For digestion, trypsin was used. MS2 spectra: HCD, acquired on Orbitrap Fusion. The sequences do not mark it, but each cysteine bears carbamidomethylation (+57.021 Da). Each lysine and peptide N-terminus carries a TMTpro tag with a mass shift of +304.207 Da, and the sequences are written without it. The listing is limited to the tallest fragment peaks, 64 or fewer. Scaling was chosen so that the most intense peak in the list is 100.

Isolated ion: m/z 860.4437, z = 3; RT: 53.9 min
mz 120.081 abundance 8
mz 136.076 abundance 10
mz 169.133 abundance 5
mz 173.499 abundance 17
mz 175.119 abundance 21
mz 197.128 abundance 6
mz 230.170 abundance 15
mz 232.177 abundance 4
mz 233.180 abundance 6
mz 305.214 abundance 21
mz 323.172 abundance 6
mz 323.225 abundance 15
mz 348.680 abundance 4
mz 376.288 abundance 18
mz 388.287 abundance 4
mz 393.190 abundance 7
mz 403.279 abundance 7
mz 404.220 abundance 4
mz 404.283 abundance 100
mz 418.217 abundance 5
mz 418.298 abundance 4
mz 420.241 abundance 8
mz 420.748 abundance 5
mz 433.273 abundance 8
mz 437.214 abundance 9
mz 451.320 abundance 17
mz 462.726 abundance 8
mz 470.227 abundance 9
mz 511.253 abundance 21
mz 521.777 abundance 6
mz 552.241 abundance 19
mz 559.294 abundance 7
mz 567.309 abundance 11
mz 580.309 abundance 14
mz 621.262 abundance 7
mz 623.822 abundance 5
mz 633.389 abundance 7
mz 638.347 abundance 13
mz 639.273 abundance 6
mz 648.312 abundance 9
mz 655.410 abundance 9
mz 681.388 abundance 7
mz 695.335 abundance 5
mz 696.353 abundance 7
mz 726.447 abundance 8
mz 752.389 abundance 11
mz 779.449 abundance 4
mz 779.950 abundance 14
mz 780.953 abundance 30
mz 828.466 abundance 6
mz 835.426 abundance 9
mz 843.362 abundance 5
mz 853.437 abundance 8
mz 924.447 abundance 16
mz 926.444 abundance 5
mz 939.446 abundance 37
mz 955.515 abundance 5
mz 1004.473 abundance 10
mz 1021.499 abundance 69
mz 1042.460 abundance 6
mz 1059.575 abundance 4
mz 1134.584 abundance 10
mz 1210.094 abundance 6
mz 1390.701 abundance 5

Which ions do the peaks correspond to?
120.081 = immonium F, 175.119 = y1, 305.214 = whole tag, 323.172 = internal PPQ, 348.680 = y5^2, 376.288 = a1, 404.283 = b1, 437.214 = internal PPQN, 462.726 = y7^2, 511.253 = y8^2, 552.241 = internal PPQND, 559.294 = y4, 639.273 = internal PPQNDS, 696.353 = y5, 726.447 = b4, 924.447 = y7, 955.515 = b6, 1004.473 = y8-NH3, 1021.499 = y8, 1134.584 = y9, 1390.701 = y12

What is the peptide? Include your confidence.
VPPQNDSFGAQLPPMHQQQR (99%)

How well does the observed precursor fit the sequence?
Using the theoretical m/z of 860.4418, one obtains an error of +2.2 ppm.

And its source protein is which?
Far upstream element-binding protein 1 (Fubp1, Q32PX7), residues 74 to 93.

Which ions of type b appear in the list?
b1, b4 and b6.